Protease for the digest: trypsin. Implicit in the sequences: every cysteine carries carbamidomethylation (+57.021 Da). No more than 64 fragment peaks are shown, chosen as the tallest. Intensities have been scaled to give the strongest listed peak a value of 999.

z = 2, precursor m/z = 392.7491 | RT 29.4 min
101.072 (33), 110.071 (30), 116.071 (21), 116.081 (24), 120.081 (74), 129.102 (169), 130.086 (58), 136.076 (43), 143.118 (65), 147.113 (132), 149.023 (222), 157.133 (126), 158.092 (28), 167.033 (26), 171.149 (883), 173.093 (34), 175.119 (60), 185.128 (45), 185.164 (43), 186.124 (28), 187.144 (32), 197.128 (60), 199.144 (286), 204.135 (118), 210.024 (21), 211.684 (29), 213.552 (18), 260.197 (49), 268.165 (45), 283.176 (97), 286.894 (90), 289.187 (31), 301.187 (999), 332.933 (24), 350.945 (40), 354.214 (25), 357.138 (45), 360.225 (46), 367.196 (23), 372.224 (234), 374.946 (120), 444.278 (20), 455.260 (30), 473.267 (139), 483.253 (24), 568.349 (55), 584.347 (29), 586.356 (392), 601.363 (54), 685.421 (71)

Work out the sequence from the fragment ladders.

The precursor sits at m/z 392.7491 with charge 2+, so the neutral mass is 783.484 Da.

The y ladder begins at 19.018 (water plus a proton) and is read from the C-terminus:
y1 147.113: +128.095 = K
y2 204.135: +57.022 = G
y3 301.187: +97.052 = P
y4 372.224: +71.037 = A
y5 473.267: +101.043 = T
y6 586.356: +113.089 = L/I
y7 685.421: +99.065 = V
Intact peptide (MH+) less the final y ion: 99.07 = V

VVLTAPGK, calculated mass 783.485 Da, is the peptide that was matched. The steps do not tell L from I, so the letters chosen there are not shown by the ladders.

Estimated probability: 99%
Fragment matches: y1 +K = 147.113, y2 +G = 204.135, y3 +P = 301.187, y4 +A = 372.224, y5 +T = 473.267, y6 +L = 586.356, y7 +V = 685.421, b2 +VV = 199.144, y1-H2O = 129.102, y1-NH3 = 130.086, y2-H2O = 186.124, y3-H2O = 283.176, y4-H2O = 354.214, y5-H2O = 455.260, y6-H2O = 568.349, a2 = 171.149, int. TA = 173.093